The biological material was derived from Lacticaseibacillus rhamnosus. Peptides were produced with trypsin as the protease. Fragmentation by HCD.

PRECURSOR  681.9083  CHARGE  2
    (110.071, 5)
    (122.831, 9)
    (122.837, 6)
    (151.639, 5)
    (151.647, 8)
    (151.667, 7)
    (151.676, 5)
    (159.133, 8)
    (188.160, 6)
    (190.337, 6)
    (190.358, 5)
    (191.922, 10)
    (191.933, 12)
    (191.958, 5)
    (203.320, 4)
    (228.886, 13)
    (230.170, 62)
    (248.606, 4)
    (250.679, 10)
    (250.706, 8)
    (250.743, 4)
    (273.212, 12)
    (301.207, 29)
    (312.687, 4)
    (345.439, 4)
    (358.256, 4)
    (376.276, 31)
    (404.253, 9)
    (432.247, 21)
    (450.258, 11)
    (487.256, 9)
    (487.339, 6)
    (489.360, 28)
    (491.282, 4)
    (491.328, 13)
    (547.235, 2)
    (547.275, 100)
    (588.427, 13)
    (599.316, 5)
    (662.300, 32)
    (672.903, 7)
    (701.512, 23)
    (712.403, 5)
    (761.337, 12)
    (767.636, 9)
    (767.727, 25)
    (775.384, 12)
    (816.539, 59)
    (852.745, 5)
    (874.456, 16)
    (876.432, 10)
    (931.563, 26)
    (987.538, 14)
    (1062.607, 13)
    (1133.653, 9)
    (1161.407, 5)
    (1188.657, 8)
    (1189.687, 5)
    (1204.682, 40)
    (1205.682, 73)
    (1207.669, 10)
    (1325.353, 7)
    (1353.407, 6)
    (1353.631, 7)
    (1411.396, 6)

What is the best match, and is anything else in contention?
{"[+229.1629]-AMN[+0.9840]DIVLK[+229.1629]": "confident, 99%"}

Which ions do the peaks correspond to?
230.170  tag ion
273.212  a1
301.207  b1
376.276  y1
404.253  a2
432.247  b2
489.360  y2
547.275  b3
588.427  y3
662.300  b4
672.903  prec-H2O++
701.512  y4
775.384  b5
816.539  y5
874.456  b6
931.563  y6
987.538  b7
1062.607  y7

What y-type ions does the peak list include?
y1, y2, y3, y4, y5, y6 and y7.

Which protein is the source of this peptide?
Large ribosomal subunit protein uL1 (rplA, A0A0D6U4U2), residues 191 to 198.

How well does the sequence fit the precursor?
Error +1.9 ppm vs. calculated m/z 681.9070.